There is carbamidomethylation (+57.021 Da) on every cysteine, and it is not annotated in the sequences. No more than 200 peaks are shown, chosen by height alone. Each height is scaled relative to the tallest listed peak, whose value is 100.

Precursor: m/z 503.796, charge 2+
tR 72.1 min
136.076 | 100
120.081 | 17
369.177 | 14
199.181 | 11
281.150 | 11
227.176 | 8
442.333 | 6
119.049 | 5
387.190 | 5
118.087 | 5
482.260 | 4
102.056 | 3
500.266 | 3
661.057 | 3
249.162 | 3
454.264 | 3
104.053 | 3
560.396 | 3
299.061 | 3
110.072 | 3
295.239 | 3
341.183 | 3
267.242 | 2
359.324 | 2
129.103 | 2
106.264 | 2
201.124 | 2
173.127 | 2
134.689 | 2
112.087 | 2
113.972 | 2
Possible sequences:
* ILADSIIYV (prob. 98%)
Theoretical neutral mass: 1005.5746 Da | Bond coverage: 4 of 8 | Residues whose order the peaks leave open: A3-S5
Peak identities:
136.076  immonium Y
199.181  a2
281.150  y2
227.176  b2
387.190  int(LADS)
118.087  y1
482.260  b5-H2O
500.266  b5
201.124  int(SI)
173.127  int(SI-CO)

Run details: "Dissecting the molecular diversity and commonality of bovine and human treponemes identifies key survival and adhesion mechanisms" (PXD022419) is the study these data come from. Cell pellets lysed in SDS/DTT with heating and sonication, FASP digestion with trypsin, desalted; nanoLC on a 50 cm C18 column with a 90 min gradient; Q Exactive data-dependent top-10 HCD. Recorded for this sample: material: cell pellet. The proteins were cleaved with trypsin. Measurements were performed with Q Exactive as the instrument.